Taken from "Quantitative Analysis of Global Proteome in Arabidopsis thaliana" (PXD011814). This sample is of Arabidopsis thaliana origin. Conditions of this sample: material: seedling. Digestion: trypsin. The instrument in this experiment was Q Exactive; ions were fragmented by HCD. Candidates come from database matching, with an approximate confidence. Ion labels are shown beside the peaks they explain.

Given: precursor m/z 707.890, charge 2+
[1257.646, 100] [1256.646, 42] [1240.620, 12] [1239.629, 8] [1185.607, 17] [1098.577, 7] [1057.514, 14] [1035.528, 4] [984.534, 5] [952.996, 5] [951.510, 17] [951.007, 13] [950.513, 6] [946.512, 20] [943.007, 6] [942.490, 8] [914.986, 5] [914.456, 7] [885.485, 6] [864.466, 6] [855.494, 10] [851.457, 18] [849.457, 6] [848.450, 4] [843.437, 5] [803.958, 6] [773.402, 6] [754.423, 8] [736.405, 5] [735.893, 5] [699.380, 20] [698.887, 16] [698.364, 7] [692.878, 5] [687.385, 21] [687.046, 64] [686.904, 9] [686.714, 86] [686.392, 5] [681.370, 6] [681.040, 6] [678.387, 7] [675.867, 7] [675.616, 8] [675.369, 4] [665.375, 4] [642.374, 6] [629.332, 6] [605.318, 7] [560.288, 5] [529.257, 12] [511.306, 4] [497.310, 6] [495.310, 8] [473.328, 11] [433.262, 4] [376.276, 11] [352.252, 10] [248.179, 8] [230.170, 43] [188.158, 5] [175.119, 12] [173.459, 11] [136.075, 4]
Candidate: unknown
Neutral mass: 1413.765 Da